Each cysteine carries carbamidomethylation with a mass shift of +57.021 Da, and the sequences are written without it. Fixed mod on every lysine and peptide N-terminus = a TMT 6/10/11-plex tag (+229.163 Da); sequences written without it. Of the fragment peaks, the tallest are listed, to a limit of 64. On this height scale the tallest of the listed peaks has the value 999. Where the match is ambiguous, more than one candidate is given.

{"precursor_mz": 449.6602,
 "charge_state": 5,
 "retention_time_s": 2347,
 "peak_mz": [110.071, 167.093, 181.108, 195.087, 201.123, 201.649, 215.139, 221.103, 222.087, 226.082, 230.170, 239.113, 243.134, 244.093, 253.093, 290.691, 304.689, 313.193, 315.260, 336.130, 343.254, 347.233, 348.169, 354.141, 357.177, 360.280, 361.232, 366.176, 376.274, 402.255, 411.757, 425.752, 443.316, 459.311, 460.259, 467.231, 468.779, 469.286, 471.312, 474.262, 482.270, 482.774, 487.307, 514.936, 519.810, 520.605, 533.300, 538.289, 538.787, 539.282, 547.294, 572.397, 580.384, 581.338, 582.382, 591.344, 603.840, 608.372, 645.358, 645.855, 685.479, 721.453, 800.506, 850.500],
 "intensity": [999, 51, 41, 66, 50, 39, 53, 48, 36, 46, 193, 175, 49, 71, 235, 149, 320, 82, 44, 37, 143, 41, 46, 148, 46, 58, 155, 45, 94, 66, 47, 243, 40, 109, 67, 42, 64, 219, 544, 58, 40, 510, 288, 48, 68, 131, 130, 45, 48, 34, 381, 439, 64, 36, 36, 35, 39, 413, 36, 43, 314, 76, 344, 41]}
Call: LQHLENELTHDIIT[Dehydrated]K
Certainty: fairly confident, 90%
Elemental formula: C95[13C]8H168N24[15N]2O29 | Monoisotopic mass: 2243.2680 Da | Bonds covered: 14 of 14 | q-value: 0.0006 | Protein: Alpha-1-antitrypsin (SERPINA1, P01009) | Residues: 284-298 | Organism: Homo sapiens | Residues the ladder does not order: none
Labelled peaks: 376.27 -> y1 +K; 459.31 -> y2 +T[Dehydrated]; 572.40 -> y3 +I; 685.48 -> y4 +I; 800.51 -> y5 +D; 469.29 -> y6++ +H; 313.19 -> y6+++; 519.81 -> y7++ +T; 343.25 -> b1 +L; 471.31 -> b2 +Q; 608.37 -> b3 +H; 304.69 -> b3++; 721.45 -> b4 +L; 361.23 -> b4++; 850.50 -> b5 +E; 425.75 -> b5++; 482.77 -> b6++ +N; 547.29 -> b7++ +E; 603.84 -> b8++ +L; 520.61 -> b11+++ +THD; 591.34 -> b3-NH3; 474.26 -> b6-NH3++; 538.29 -> b7-H2O++; 538.79 -> b7-NH3++; 645.36 -> b9-H2O++; 315.26 -> a1; 443.32 -> a2; 215.14 -> internal LT; 221.10 -> internal TH-H2O; 226.08 -> internal EN-H2O; 239.11 -> internal TH; 243.13 -> internal LE; 244.09 -> internal EN; 253.09 -> internal HD; 336.13 -> internal THD-H2O; 354.14 -> internal THD; 357.18 -> internal LEN; 366.18 -> internal HDI; 110.07 -> imm(H); 230.17 -> tag ion; 645.86 -> b9-H2O++ 13C

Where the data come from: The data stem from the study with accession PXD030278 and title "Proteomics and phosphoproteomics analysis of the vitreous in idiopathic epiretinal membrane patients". Material from Homo sapiens was analysed. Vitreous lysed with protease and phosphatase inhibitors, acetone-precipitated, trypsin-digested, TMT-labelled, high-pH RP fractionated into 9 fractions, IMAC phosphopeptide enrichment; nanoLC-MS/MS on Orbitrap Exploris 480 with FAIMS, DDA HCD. Conditions of this sample: material: vitreous humor. The protein sample was treated with trypsin for digestion. Which instrument and fragmentation? Orbitrap Exploris 480 and HCD.